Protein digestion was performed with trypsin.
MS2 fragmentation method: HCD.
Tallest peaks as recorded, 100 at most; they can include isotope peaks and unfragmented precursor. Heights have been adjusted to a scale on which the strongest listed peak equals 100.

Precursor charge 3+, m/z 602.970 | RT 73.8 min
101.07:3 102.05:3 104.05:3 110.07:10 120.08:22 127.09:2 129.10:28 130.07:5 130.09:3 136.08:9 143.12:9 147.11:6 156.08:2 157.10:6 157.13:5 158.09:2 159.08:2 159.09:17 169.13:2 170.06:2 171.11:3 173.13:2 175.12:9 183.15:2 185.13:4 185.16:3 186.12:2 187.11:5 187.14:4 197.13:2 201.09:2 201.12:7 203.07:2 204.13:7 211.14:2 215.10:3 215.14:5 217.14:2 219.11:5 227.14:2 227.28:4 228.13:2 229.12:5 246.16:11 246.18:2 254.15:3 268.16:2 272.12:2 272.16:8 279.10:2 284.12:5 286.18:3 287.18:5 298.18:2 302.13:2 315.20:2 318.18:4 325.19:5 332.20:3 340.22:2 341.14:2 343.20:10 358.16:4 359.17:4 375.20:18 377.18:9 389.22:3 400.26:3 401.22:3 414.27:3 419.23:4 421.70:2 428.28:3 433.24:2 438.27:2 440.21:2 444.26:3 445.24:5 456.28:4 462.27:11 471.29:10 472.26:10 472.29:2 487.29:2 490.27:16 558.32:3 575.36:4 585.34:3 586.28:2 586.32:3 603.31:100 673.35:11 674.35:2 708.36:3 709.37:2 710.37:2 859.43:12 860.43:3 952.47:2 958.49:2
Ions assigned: y1 = 147.11 | y2 = 204.13 | y4 = 414.27 | y5 = 471.29 | y6 = 586.32 | y7 = 673.35 | y8 = 859.43 | y9 = 958.49 | b2 = 157.10 | b3 = 272.12 | y1-17 = 130.09 | y2-18 = 186.12 | y2-17 = 187.11 | y8-17(2+) = 421.70 | b4-18 = 341.14 | b5-18 = 440.21 | a2 = 129.10 | internal-GPL = 268.16 | internal-VDS-18 = 284.12 | internal-VDS = 302.13 | internal-GPLG = 325.19 | imm(Y) = 136.08 | imm(W) = 159.09 | y5 13C = 472.29 | y8 13C = 860.43
Candidate sequences: {"GVDSVYDLVWSDGPLGK": 0.99}
Chemical formula: C82H123N19O27
Calculated mass: 1805.8836 Da
Share of listed intensity explained: 26%
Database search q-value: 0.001
Neutral mass: 1805.888 Da
Peptide ends: one end was not made by the enzyme
Residues the ladder does not order: G1-V2, S4-L8, P14-L15